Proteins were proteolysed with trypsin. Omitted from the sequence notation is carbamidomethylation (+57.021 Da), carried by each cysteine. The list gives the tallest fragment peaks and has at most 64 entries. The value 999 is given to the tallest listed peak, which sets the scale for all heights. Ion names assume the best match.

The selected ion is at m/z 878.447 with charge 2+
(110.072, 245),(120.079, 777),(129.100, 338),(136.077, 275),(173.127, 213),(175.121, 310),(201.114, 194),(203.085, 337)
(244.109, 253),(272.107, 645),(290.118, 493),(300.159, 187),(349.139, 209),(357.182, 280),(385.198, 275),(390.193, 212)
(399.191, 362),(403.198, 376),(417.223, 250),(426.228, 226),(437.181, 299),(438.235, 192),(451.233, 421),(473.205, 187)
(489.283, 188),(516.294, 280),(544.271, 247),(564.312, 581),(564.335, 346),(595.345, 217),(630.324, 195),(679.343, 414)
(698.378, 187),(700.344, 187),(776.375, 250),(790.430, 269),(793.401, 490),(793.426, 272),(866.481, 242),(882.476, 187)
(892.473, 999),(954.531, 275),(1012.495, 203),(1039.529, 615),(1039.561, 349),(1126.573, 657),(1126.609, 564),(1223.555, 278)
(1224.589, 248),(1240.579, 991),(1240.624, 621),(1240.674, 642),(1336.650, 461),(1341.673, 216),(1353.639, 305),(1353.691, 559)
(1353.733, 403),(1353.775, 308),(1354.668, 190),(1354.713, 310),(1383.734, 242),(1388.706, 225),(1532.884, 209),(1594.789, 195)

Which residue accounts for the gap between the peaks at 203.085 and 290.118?
It works out to 87.033, which fits serine (S) (residue mass 87.032).

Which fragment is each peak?
imm. F: 120.079
y1: 175.121
b2: 203.085
b3-H2O: 272.107
b3: 290.118
b4-H2O: 385.198
b4: 403.198
y3: 451.233
b5: 516.294
y4: 564.312
b6: 630.324
y5: 679.343
b7-NH3: 700.344
y8: 1039.529
y9: 1126.573
y10-NH3: 1223.555
y10: 1240.579
y11-NH3: 1336.650
y11: 1353.691

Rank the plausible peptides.
AMSILNSFVNDIFER, 0.99

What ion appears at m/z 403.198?
The signal at m/z 403.198 corresponds to b4, namely the first 4 residues (AMSI), charge 1+.